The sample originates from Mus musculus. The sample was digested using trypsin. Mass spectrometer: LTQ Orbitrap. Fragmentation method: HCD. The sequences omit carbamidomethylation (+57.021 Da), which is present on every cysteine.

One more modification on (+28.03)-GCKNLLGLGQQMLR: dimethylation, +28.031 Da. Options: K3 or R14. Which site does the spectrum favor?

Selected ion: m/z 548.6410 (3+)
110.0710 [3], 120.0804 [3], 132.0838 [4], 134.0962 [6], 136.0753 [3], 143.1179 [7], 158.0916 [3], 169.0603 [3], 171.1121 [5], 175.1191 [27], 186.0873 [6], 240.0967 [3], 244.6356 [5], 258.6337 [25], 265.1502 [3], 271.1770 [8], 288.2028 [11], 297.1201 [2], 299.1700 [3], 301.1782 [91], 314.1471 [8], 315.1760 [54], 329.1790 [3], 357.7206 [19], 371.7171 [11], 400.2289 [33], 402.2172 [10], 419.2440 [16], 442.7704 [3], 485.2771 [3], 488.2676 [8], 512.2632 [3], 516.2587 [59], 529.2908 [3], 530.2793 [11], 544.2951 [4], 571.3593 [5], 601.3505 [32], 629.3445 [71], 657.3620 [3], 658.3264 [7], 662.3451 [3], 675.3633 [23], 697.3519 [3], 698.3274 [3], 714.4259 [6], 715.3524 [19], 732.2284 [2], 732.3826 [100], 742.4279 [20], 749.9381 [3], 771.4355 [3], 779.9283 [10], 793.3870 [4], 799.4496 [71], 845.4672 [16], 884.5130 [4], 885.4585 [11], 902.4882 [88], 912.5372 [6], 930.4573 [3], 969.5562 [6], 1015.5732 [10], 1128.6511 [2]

The evidence from b5 at 629.3445, y6 at 732.3826 and y8 at 902.4882 fits K3 and not R14. Answer: K3 ((+28.03)-GCK(+28.03)NLLGLGQQMLR).

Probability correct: 0.90
Assigned peaks: y6 at 732.3826 | y8 at 902.4882 | b5 at 629.3445 | b7 at 799.4496 | b4 at 516.2587 | b5^2 at 315.1760 | b7^2 at 400.2289 | a5 at 601.3505 | y1 at 175.1191 | b4^2 at 258.6337 | y5 at 675.3633 | b6 at 742.4279 | y6-17 at 715.3524 | y3 at 419.2440 | y7 at 845.4672 | y8-17 at 885.4585 | b6^2 at 371.7171 | y4-17 at 530.2793 | y2 at 288.2028 | b3 at 402.2172 | y13^2 at 779.9283 | y9 at 1015.5732 | a4 at 488.2676 | y2-17 at 271.1770 | GQQ internal at 314.1471 | LG-28 internal at 143.1179 | b8 at 912.5372 | GQ internal at 186.0873 | b9 at 969.5562 | LG internal at 171.1121 | CK(+28.03)NL internal at 544.2951 | y4-18 at 529.2908 | y1-17 at 158.0916 | b9^2 at 485.2771 | LGQ internal at 299.1700 | y10 at 1128.6511